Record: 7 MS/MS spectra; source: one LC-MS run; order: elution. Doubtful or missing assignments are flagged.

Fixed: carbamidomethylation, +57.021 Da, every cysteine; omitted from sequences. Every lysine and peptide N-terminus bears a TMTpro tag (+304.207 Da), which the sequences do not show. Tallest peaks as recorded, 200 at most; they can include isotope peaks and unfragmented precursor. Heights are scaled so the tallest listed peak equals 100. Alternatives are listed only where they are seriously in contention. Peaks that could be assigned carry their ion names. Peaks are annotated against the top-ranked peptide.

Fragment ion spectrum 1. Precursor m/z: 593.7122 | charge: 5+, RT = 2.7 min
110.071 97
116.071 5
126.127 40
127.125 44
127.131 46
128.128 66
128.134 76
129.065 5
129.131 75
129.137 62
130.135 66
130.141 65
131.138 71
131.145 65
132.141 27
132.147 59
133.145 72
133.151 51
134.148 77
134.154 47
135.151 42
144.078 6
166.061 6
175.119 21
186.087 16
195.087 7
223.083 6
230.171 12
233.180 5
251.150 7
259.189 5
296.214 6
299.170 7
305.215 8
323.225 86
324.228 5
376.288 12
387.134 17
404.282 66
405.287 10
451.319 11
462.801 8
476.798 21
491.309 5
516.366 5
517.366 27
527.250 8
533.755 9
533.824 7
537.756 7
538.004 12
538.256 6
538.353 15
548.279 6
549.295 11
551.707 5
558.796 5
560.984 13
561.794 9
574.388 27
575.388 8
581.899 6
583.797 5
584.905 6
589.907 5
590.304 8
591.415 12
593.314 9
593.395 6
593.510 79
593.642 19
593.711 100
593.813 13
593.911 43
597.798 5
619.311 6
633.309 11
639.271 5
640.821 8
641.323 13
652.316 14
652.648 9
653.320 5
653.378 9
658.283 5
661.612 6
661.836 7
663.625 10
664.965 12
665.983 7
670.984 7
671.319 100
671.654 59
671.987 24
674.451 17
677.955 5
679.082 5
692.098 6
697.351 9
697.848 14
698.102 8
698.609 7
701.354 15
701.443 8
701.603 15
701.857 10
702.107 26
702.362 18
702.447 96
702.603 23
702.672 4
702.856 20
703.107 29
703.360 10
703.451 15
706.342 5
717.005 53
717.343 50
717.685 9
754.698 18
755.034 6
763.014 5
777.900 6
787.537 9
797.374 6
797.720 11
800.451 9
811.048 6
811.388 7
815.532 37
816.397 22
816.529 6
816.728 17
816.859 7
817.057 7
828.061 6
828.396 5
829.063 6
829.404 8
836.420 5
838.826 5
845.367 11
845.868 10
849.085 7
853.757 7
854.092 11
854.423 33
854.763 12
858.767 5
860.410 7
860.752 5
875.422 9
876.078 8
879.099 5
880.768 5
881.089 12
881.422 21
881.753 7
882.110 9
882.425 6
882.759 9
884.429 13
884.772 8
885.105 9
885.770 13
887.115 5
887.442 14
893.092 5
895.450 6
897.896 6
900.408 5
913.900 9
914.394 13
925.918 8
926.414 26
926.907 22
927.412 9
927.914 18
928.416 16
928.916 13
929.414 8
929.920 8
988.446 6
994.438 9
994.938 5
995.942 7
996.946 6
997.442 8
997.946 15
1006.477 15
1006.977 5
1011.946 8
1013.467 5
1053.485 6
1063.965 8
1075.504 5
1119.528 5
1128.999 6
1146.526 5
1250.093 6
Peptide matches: unidentified

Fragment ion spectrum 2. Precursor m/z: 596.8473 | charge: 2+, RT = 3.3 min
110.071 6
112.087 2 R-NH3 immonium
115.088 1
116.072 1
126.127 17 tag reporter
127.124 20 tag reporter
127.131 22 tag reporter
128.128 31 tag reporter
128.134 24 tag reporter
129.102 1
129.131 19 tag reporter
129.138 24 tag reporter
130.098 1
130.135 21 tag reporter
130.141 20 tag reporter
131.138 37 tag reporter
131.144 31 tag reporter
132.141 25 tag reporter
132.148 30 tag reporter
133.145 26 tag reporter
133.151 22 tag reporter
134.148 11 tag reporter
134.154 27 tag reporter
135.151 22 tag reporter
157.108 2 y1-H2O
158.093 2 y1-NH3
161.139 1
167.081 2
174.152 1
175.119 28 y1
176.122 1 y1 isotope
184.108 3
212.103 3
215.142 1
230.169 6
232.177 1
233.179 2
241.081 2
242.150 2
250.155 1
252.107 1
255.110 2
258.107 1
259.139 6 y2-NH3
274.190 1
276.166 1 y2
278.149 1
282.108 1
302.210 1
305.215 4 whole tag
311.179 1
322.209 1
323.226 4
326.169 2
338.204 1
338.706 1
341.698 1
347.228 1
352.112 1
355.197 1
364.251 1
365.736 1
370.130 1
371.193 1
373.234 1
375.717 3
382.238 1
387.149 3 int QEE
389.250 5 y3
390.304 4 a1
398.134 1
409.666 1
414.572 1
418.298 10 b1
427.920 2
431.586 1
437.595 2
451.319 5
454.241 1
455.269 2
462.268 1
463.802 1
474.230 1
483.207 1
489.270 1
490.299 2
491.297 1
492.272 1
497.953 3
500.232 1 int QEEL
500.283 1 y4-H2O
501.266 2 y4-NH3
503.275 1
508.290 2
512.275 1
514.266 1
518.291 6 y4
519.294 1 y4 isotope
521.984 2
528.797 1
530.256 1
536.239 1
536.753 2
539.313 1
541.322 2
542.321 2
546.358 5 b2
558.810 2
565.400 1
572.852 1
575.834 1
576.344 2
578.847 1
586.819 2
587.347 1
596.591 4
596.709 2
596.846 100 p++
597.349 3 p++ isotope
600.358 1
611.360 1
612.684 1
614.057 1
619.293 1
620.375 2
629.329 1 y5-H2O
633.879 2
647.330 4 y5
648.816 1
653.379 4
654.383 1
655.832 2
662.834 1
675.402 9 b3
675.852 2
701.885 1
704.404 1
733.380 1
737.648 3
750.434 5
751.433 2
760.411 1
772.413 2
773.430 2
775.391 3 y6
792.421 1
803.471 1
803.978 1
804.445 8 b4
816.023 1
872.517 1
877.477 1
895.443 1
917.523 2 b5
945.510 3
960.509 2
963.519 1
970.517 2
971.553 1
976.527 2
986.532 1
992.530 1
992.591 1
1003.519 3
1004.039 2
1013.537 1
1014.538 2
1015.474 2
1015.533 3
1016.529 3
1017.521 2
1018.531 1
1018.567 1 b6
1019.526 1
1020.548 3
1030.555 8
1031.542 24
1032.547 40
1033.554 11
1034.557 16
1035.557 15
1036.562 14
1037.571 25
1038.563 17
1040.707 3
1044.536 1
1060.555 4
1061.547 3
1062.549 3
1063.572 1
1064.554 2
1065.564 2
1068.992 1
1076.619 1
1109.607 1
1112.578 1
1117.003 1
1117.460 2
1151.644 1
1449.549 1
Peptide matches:
* IQEELTR (low)
* LQEELTR (very low)

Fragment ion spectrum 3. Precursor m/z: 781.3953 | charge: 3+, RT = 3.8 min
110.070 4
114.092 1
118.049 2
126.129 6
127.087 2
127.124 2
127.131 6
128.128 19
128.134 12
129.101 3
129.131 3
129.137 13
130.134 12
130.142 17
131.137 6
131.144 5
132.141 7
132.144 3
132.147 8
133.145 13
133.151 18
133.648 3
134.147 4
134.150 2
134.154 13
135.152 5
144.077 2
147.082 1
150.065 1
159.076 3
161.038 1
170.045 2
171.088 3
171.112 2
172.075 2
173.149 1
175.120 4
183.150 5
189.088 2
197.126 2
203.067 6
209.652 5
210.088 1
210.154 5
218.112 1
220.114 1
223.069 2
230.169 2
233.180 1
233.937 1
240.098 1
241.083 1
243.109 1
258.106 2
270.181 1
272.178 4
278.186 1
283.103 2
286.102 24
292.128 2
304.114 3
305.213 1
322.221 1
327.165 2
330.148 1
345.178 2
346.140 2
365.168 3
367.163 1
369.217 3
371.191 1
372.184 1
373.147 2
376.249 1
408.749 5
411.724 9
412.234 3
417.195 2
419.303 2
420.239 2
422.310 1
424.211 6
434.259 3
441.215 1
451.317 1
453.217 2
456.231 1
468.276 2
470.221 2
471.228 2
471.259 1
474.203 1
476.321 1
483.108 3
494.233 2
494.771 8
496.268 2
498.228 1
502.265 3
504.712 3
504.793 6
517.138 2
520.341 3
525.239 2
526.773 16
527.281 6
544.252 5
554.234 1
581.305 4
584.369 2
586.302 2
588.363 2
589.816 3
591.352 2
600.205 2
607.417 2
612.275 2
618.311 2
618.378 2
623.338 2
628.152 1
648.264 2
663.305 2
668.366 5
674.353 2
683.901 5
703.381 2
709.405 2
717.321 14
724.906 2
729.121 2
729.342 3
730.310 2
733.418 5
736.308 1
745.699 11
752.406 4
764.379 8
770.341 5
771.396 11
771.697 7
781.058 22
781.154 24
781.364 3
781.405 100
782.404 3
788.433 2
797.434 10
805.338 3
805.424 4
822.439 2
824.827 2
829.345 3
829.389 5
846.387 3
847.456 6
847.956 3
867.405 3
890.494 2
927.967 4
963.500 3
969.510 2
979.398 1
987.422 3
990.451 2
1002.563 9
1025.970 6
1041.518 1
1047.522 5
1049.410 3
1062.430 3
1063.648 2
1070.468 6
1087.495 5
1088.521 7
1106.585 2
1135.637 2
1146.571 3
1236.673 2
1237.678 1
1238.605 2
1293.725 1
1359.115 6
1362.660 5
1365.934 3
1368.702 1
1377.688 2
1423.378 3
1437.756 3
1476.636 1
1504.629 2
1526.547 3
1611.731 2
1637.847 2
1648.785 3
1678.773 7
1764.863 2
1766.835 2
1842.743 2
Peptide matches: none found

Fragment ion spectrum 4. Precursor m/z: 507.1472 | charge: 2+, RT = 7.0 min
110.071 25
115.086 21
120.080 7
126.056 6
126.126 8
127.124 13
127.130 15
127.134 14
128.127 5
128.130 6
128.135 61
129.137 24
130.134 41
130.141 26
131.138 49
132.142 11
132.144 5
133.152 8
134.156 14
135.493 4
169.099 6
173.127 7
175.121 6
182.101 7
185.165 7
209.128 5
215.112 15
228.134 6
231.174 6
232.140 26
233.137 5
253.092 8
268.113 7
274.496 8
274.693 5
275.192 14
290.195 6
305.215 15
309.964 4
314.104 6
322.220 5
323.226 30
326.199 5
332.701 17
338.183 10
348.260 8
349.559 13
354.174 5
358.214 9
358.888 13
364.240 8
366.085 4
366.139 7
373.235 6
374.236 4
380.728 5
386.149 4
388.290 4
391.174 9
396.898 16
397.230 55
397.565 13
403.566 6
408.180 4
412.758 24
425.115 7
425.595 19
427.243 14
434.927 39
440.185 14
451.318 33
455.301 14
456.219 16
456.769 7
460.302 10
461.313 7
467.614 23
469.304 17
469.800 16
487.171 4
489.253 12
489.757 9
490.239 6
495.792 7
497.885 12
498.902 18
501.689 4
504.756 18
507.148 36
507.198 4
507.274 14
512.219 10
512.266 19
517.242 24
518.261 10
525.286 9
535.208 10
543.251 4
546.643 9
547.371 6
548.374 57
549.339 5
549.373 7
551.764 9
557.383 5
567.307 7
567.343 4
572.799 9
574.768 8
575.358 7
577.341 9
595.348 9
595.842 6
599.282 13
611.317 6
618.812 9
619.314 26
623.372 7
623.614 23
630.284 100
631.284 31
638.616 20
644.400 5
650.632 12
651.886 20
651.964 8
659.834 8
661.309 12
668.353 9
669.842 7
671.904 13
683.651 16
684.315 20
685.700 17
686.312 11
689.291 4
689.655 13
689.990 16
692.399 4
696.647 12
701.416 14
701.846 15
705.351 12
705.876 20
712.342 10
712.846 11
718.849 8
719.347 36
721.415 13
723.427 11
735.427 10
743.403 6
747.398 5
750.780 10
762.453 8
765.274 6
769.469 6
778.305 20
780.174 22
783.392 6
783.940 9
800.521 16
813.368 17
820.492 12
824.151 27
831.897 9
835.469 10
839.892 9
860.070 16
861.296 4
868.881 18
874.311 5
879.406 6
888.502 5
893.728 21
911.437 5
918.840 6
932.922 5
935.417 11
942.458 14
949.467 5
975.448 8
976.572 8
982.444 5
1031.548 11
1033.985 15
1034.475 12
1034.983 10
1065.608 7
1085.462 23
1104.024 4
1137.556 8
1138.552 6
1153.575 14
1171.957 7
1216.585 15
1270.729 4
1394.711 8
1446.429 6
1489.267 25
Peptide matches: no peptide assigned

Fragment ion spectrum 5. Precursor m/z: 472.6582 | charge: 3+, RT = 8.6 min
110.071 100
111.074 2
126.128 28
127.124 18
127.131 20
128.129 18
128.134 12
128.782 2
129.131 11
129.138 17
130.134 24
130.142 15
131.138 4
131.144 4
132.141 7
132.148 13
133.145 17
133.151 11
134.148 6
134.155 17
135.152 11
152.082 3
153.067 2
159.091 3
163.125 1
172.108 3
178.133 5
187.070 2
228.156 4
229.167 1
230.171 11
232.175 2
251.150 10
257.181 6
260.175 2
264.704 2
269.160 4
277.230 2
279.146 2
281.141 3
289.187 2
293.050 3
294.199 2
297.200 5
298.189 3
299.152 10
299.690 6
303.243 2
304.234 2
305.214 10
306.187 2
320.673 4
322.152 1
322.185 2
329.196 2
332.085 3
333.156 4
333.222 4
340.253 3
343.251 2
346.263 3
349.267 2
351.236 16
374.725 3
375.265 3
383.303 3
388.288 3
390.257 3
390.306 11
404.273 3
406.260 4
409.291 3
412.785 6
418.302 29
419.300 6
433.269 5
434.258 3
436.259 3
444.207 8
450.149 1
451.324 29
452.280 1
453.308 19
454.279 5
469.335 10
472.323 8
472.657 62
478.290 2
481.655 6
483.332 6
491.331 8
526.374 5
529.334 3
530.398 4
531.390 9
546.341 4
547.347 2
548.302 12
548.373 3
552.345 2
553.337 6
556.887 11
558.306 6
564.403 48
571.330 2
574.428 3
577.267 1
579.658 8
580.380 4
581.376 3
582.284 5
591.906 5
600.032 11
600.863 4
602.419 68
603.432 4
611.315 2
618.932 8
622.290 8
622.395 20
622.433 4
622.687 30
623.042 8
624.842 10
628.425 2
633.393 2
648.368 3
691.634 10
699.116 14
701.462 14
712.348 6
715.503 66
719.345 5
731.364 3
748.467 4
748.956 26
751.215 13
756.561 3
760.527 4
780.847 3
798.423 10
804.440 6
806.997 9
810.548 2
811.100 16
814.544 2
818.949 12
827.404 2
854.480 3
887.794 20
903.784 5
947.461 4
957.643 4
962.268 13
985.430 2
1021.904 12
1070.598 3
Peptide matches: unknown

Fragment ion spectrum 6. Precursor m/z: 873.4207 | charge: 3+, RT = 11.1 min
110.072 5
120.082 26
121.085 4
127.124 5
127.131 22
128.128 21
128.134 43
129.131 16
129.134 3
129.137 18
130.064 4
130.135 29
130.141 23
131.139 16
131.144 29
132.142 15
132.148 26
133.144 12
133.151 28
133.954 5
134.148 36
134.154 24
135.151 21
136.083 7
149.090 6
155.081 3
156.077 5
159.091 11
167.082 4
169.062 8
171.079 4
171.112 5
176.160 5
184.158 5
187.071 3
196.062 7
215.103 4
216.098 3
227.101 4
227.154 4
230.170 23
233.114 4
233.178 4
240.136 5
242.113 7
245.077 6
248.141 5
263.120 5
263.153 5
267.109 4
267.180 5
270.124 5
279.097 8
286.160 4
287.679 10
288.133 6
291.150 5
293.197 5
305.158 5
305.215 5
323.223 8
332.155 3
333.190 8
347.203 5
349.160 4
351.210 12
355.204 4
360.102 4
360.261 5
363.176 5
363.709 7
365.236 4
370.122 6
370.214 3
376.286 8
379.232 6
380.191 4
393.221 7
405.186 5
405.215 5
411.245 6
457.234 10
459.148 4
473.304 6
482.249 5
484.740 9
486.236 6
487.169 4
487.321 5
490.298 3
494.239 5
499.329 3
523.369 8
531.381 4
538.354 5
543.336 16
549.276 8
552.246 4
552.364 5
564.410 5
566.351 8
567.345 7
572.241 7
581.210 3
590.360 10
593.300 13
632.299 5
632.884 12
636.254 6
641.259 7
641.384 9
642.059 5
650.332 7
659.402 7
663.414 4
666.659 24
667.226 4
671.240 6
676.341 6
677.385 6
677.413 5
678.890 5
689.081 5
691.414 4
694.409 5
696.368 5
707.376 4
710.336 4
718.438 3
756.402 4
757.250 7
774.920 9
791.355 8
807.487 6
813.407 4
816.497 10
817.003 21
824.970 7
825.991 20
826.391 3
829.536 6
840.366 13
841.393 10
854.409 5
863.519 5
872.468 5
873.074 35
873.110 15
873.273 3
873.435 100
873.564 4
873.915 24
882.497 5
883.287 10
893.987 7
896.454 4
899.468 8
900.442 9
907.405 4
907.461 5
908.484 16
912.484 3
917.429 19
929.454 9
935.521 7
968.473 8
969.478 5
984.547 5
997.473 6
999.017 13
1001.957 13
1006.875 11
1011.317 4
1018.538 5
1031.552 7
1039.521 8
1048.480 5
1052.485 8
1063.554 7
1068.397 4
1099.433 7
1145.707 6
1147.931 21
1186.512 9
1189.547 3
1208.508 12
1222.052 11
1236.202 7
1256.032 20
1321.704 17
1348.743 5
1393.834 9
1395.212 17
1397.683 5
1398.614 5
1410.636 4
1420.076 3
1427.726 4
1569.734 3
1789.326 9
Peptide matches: none found

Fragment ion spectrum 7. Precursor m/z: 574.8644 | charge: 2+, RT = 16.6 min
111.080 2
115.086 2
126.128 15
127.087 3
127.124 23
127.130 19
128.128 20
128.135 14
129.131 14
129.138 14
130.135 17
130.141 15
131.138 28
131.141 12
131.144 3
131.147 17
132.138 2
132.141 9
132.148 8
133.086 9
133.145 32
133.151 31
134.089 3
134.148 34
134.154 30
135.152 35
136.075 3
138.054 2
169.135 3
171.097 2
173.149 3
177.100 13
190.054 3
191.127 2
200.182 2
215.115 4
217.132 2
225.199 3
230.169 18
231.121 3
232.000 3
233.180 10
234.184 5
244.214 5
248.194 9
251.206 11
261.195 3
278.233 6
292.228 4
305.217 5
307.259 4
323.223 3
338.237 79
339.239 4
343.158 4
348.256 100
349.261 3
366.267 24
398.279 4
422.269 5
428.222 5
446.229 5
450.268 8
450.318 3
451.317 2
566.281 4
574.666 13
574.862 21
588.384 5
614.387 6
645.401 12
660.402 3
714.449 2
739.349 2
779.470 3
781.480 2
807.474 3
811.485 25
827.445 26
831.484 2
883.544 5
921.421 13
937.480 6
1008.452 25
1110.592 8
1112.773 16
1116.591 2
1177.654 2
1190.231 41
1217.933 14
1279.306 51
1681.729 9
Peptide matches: no peptide assigned

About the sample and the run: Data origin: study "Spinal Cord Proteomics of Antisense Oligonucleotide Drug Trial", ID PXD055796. The sample comes from Homo sapiens. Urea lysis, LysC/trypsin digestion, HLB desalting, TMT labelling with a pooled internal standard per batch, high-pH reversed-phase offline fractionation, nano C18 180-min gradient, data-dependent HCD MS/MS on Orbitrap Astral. Experimental condition: run type: fraction series; material: spinal cord tissue; extract: high-pH reversed-phase peptide fraction; fraction: 54. Digestion was done with trypsin. Spectra were acquired by HCD fragmentation; the instrument was Orbitrap Astral.